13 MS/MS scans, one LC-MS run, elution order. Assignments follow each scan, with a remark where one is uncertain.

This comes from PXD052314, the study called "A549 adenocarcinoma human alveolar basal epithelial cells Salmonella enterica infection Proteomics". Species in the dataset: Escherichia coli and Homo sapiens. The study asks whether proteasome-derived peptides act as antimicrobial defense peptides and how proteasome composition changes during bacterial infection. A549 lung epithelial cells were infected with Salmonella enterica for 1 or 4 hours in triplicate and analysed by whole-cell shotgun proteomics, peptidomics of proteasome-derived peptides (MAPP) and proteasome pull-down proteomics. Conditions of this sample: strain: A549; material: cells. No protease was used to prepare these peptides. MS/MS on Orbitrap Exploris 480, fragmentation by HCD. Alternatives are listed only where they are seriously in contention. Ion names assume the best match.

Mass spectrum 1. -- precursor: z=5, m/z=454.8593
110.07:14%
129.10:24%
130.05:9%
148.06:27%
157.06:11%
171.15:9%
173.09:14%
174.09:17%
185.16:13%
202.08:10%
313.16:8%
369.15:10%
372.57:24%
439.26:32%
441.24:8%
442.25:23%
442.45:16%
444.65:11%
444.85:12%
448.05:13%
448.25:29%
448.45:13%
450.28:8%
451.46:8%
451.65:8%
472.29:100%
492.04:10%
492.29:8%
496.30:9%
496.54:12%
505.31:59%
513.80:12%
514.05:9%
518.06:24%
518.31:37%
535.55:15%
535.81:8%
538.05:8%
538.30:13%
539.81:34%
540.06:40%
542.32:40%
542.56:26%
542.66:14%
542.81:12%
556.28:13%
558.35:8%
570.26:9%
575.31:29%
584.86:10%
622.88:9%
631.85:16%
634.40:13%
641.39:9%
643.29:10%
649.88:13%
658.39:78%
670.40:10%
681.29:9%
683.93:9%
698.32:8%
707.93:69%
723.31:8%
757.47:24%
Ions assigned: y1 +E (148.06), y9 2+ (558.35), y9 3+ (372.57), y10 2+ +E (622.88), y11 2+ +A (658.39), y11 3+ (439.26), y12 2+ +V (707.93), y12 3+ (472.29), y13 2+ +V (757.47), y13 3+ (505.31), b2 +NS (202.08), y1-H2O (130.05), y11-NH3 2+ (649.88), a2 (174.09), p-NH3 5+ (451.46), p-NH3 5+ isotope (451.65)
Candidate: NSSRPSQVVAETRKRKGLKE
ID confidence: fairly confident
Not ruled out: nothing close
PTMs: none; Matched intensity: 41%; Protein's organism: Homo sapiens

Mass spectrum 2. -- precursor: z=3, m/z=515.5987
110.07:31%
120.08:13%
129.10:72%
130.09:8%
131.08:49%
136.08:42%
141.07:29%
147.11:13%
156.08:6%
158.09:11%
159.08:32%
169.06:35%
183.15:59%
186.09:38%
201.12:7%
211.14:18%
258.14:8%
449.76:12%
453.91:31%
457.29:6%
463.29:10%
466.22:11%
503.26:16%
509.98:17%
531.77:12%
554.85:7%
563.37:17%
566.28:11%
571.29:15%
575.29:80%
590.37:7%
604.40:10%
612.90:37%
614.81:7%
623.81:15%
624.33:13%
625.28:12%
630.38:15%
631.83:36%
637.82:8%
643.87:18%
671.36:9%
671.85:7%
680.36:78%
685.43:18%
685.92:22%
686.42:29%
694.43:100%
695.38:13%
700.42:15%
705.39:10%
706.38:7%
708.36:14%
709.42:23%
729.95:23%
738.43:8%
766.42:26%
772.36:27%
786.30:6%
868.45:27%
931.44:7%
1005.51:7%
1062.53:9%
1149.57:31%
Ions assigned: y5 (590.37), y6 +D (705.39), y7 +Y (868.45), y8 +H (1005.51), y8 2+ (503.26), y9 +G (1062.53), y9 2+ (531.77), y10 +S (1149.57), y10 2+ (575.29), y11 2+ +I (631.83), y12 2+ +P (680.36), y12 3+ (453.91), b2 +AN (186.09), y2-H2O (201.12), y10-H2O 2+ (566.28), y12-NH3 2+ (671.85), b2-NH3 (169.06), a2 (158.09), ISG internal (258.14), H immonium (110.07), Y immonium (136.08)
Candidate: ANPISGHYDRSKSL
ID confidence: confident
Not ruled out: nothing close
PTMs: none; Matched intensity: 38%; Protein's organism: Homo sapiens

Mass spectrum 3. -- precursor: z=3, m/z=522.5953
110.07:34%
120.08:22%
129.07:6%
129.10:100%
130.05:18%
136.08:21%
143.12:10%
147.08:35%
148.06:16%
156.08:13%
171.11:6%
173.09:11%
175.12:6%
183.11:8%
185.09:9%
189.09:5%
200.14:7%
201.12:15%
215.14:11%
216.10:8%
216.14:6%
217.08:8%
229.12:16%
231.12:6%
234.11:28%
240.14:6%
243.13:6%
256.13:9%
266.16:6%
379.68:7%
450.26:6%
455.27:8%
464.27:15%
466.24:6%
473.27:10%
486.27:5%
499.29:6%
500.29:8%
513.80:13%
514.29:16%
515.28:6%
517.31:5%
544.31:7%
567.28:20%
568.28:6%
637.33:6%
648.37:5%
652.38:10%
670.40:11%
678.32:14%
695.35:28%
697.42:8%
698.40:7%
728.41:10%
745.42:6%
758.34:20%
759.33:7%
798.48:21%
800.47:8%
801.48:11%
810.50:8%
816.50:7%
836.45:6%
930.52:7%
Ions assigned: y3 +RQY (466.24), y4 +T (567.28), y5 +Q (695.35), b2 +KH (266.16), b6 (758.34), b6 2+ (379.68), y5-NH3 (678.32), y9-H2O 2+ (568.28), H immonium (110.07), F immonium (120.08), Y immonium (136.08)
Candidate: KHFTEDIQTRQY
ID confidence: fairly confident
Not ruled out: nothing close
PTMs: none; Matched intensity: 23%

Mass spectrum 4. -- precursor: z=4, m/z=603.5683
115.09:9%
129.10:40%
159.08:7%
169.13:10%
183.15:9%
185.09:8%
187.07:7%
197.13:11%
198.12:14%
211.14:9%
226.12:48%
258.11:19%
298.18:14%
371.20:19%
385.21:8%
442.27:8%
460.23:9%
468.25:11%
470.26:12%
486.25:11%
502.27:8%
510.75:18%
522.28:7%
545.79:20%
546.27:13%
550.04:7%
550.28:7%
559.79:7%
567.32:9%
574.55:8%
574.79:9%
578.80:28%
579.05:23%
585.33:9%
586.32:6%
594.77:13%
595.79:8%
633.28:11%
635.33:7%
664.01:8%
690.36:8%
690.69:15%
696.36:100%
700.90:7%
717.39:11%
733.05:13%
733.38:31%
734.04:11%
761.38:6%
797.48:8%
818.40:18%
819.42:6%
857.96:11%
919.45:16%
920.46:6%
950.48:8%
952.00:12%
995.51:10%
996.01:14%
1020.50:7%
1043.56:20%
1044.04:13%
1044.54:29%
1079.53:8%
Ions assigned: y6 (717.39), y9 +PTQ (1043.56), y9 2+ (522.28), y12 2+ +KTK (700.90), y15 2+ +GEQ (857.96), y17 2+ +ST (952.00), y18 2+ +S (995.51), y18 3+ (664.01), y19 2+ +P (1044.04), y19 3+ (696.36), y21 4+ +PQ (578.80), b2 +VP (197.13), a2 (169.13), y21 4+ isotope (579.05), y18 2+ isotope (996.01), y19 2+ isotope (1044.54)
Candidate: VPQPSSTGEQKTKPTQNSVREL
ID confidence: fairly confident
Not ruled out: nothing close
PTMs: none; Matched intensity: 35%; Protein's organism: Homo sapiens

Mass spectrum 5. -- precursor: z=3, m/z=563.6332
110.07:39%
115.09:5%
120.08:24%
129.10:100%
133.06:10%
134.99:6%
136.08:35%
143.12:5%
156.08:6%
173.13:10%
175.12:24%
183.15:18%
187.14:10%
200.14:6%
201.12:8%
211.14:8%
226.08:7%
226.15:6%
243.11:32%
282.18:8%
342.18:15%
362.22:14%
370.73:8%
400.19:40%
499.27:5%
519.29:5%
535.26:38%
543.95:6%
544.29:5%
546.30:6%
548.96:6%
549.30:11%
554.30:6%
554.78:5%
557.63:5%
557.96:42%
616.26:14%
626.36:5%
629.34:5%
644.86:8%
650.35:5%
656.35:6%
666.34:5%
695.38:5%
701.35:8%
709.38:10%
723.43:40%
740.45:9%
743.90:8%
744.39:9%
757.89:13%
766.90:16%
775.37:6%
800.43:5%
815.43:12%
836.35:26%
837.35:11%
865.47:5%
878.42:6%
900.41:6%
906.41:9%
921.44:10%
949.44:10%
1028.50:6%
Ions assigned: y1 +R (175.12), y6 (740.45), y6 2+ (370.73), y11 2+ (644.86), y12 2+ +E (709.38), y13 2+ +D (766.90), b5 (616.26), b7 +YG (836.35), b8 +I (949.44), b12 2+ (701.35), b13 2+ +L (757.89), y6-NH3 (723.43), y6-NH3 2+ (362.22), a8 (921.44), p-H2O 3+ (557.63), p-NH3 3+ (557.96), Y immonium (136.08)
Candidate: RDETNYGIPQRALR
ID confidence: confident
Not ruled out: nothing close
PTMs: none; Matched intensity: 34%; Protein's organism: Homo sapiens

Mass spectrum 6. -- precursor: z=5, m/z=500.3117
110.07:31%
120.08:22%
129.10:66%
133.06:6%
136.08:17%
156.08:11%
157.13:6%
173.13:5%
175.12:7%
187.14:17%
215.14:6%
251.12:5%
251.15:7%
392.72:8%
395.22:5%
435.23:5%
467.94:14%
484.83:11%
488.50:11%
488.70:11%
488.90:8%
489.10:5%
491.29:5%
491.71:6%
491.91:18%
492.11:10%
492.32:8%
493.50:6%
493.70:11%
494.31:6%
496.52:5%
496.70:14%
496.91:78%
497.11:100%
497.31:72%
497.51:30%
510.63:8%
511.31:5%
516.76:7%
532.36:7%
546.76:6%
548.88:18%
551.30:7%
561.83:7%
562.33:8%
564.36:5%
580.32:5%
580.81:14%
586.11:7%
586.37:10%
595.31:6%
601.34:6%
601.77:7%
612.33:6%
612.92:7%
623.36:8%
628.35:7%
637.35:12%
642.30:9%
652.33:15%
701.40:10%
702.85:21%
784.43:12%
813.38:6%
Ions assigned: y1 +R (175.12), y8 2+ (484.83), y9 2+ +K (548.88), y10 2+ +K (612.92), y13 3+ +EKL (532.36), b6 2+ (395.22), b8 2+ +NE (516.76), b9 2+ +K (580.81), b10 2+ +L (637.35), b11 2+ +K (701.40), b11 3+ (467.94), b12 3+ +K (510.63), b10-H2O 2+ (628.35), p-H2O 5+ (496.70), p-NH3 5+ (496.91), F immonium (120.08), p-NH3 5+ isotope (497.11), p-NH3 5+ 2nd isotope (497.31), p-NH3 5+ 3rd isotope (497.51)
Candidate: SREIFRNEKLKKVVRLARVR
ID confidence: fairly confident
Not ruled out: nothing close
PTMs: none; Matched intensity: 49%; Protein's organism: Homo sapiens

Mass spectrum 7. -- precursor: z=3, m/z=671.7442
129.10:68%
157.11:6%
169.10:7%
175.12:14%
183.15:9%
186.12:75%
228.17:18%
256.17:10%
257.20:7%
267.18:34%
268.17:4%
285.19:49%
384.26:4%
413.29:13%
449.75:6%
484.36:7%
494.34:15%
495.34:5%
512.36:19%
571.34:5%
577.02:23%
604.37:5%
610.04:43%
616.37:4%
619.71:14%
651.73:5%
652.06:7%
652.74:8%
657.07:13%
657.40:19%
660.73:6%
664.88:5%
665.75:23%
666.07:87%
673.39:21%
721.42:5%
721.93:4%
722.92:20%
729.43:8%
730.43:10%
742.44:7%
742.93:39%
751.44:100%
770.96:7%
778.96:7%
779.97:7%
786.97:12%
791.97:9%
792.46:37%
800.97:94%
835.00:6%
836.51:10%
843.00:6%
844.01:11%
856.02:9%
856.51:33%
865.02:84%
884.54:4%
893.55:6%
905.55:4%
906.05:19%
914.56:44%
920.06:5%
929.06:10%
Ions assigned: y1 +R (175.12), y11 2+ (616.37), y12 2+ +N (673.39), y13 2+ +V (722.92), y14 2+ +G (751.44), y15 2+ +V (800.97), y16 2+ +K (865.02), y16 3+ (577.02), y17 2+ +V (914.56), y17 3+ (610.04), y18 3+ +K (652.74), b2 +GK (186.12), b3 +V (285.19), b4 +K (413.29), b5 +V (512.36), b18 2+ (920.06), y1-H2O (157.11), y12-NH3 2+ (664.88), y14-H2O 2+ (742.44), y14-NH3 2+ (742.93), y15-H2O 2+ (791.97), y15-NH3 2+ (792.46), y16-NH3 2+ (856.51), y17-H2O 2+ (905.55), y17-NH3 2+ (906.05), b2-NH3 (169.10), b3-H2O (267.18), b3-NH3 (268.17), b5-H2O (494.34), a3 (257.20), a5 (484.36), p-H2O 3+ (665.75), p-NH3 3+ (666.07), KV internal (228.17), VGV internal (256.17), VKVG internal (384.26)
Candidate: GKVKVGVNGFGRIGRLVTR
ID confidence: fairly confident
Not ruled out: nothing close
PTMs: none; Matched intensity: 78%; Protein's organism: Homo sapiens

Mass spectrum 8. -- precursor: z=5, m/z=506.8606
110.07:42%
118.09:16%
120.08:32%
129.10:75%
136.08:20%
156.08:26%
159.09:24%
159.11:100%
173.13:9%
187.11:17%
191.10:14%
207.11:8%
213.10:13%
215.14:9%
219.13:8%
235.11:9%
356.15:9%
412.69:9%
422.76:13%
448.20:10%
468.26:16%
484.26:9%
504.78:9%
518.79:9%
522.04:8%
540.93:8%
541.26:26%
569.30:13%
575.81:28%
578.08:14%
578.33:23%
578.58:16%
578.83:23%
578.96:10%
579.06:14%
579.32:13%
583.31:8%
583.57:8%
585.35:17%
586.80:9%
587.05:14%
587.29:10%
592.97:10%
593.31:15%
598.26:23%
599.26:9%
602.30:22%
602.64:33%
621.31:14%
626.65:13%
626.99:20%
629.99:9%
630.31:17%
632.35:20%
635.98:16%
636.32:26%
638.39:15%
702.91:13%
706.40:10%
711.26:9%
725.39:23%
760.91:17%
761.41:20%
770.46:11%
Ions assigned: y1 +H (156.08), y2 +G (213.10), y9 2+ (468.26), y10 2+ +T (518.79), y11 2+ +N (575.81), y12 2+ +I (632.35), y13 2+ +W (725.39), y14 2+ +A (760.91), b2 +SV (187.11), b10 2+ (541.26), a2 (159.11), H immonium (110.07), F immonium (120.08), W immonium (159.09), y14 2+ isotope (761.41)
Candidate: SVDSHFSHLAWINTPRKNGGLGH
ID confidence: fairly confident
Not ruled out: nothing close
PTMs: none; Matched intensity: 36%; Protein's organism: Homo sapiens

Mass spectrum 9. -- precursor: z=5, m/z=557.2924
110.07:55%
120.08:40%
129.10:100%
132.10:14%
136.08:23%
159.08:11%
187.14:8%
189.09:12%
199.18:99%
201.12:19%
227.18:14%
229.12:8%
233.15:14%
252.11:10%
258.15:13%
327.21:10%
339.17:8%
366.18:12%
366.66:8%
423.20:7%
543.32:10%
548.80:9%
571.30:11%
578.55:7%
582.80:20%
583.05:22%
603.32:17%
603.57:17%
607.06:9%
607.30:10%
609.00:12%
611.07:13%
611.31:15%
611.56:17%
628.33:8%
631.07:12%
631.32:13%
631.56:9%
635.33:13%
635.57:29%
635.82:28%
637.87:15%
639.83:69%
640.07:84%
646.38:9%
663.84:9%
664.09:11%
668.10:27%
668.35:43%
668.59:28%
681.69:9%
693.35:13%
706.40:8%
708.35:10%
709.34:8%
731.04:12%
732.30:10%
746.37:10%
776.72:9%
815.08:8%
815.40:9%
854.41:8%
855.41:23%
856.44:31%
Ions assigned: y1 +I (132.10), y2 +T (233.15), y11 2+ (637.87), y15 2+ (856.44), y15 3+ (571.30), y16 3+ +L (609.00), y19 3+ +NHD (731.04), y20 3+ +H (776.72), b2 +LI (227.18), a2 (199.18), DLH internal (366.18), HDLG internal (423.20), H immonium (110.07), F immonium (120.08)
Candidate: LIDLHNHDLGENHHLRVSFSKSTI
ID confidence: fairly confident
Not ruled out: nothing close
PTMs: none; Matched intensity: 28%; Protein's organism: Homo sapiens

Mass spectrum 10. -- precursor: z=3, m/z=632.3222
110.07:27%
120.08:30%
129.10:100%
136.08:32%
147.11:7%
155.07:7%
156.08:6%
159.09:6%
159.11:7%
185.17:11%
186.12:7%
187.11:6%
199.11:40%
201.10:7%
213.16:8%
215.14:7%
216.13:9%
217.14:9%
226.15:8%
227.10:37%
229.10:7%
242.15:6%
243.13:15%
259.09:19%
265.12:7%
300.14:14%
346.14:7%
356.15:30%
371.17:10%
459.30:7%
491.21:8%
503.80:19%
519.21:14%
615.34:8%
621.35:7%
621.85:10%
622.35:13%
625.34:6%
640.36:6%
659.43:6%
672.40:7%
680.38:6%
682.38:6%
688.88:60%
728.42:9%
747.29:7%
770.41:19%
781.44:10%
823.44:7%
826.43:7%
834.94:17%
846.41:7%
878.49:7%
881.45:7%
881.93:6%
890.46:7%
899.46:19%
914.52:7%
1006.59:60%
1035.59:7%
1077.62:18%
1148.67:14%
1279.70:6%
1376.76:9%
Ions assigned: y1 +K (147.11), y5 (682.38), y6 +V (781.44), y8 +PK (1006.59), y8 2+ (503.80), y9 +A (1077.62), y10 +A (1148.67), y11 +M (1279.70), y11 2+ (640.36), y12 +P (1376.76), y12 2+ (688.88), y13 2+ +Y (770.41), y14 2+ +E (834.94), y15 2+ +E (899.46), b2 +PE (227.10), b3 +E (356.15), b4 +Y (519.21), y1-H2O (129.10), a2 (199.11), a4 (491.21), PK internal (226.15), EE internal (259.09), PMA internal (300.14), PMAA internal (371.17), F immonium (120.08), Y immonium (136.08)
Candidate: PEEYPMAAPKVRFMTK
ID confidence: confident
Not ruled out: nothing close
PTMs: none; Matched intensity: 67%; Protein's organism: Homo sapiens

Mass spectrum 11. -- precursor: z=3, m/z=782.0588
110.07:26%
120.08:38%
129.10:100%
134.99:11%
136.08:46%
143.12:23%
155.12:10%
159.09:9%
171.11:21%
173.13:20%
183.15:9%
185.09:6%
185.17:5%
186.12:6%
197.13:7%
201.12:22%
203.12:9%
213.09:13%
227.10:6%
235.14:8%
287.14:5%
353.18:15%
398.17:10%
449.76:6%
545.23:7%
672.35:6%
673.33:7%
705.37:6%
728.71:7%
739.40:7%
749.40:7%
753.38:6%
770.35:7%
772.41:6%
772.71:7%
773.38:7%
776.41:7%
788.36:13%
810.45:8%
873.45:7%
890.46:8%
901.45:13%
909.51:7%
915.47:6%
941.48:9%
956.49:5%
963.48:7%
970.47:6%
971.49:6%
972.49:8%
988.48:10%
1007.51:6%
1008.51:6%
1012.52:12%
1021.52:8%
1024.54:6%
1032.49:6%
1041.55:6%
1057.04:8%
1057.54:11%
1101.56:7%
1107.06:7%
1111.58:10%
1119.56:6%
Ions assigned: no ion series assigned
Candidate: none found

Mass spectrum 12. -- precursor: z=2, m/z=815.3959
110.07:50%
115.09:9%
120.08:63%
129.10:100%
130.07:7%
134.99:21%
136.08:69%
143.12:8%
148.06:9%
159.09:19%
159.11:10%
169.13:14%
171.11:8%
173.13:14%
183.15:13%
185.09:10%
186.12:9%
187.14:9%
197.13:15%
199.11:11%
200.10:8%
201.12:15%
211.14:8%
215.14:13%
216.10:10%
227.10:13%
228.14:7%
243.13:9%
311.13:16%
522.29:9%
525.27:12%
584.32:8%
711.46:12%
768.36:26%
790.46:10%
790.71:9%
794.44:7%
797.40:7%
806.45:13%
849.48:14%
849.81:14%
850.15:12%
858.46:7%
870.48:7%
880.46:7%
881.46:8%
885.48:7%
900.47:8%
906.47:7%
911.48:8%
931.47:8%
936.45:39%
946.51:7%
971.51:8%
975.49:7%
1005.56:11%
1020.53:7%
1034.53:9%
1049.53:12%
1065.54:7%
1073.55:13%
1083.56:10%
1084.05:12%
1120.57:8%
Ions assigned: y1 +E (148.06), y2 +Y (311.13), b5 (522.29), b7 +MD (768.36), b9 +PA (936.45), b10 +L (1049.53), b11 +A (1120.57), Y immonium (136.08)
Candidate: PPEVVMDPALAAQYE
ID confidence: fairly confident
Not ruled out: nothing close
PTMs: none; Matched intensity: 20%; Protein's organism: Homo sapiens

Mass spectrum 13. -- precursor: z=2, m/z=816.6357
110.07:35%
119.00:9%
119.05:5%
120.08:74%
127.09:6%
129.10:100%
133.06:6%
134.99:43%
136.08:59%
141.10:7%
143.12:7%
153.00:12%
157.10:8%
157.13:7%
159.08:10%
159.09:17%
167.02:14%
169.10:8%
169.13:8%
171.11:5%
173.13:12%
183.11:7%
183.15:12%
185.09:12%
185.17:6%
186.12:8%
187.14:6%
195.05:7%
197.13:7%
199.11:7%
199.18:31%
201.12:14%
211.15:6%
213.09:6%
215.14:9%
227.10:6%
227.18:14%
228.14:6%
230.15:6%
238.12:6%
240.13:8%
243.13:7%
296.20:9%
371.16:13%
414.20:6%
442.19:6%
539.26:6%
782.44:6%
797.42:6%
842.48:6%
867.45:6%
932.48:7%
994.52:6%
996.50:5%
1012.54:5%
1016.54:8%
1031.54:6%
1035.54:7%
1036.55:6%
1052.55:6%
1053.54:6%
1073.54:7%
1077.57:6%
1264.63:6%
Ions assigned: no ion series assigned
Candidate: no reliable match